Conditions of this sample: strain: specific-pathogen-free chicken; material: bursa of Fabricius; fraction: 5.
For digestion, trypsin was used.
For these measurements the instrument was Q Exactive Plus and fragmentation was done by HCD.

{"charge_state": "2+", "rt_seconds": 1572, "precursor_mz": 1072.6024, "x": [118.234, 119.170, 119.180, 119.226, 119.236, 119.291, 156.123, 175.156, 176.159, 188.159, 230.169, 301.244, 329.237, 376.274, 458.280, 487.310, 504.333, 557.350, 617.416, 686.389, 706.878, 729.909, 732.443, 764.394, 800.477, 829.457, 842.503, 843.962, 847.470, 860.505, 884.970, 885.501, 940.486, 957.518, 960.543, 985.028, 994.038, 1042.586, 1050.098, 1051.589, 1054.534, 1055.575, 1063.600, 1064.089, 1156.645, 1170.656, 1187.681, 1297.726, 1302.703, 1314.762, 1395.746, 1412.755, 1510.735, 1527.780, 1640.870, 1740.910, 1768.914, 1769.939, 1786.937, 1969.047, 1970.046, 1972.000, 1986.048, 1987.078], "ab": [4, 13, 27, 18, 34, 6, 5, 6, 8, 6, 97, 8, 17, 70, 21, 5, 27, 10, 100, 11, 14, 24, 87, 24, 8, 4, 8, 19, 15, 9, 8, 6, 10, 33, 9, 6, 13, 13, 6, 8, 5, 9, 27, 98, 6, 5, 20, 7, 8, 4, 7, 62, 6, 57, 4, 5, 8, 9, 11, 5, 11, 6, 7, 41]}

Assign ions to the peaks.
  376.274 y(1) +K(+229.16)
  504.333 y(2) +Q
  617.416 y(3) +L
  732.443 y(4) +D
  847.470 y(5) +D
  1187.681 y(8) +NLL
  1302.703 y(9) +D
  729.909 y(10)^2 +R
  843.962 y(12)^2 +VE
  329.237 b(1) +(+229.16)-V
  458.280 b(2) +E
  557.350 b(3) +V
  686.389 b(4) +E
  957.518 b(6) +RD
  1297.726 b(9) +NLL
  1412.755 b(10) +D
  706.878 b(10)^2
  1527.780 b(11) +D
  764.394 b(11)^2
  1640.870 b(12) +L
  1768.914 b(13) +Q
  884.970 b(13)^2
  487.310 y(2)-17
  829.457 y(5)-18
  1170.656 y(8)-17
  940.486 b(6)-17
  1054.534 b(7)-17
  301.244 a(1)
  1063.600 prec-18^2
  1064.089 prec-17^2
  230.169 whole tag

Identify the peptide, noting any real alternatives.
(+229.16)-VEVERDNLLDDLQK(+229.16) (prob. 99%)

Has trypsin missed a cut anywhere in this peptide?
1 in total, after R5.

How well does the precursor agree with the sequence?
The calculated value is m/z 1072.6018, and the resulting error is +0.6 ppm.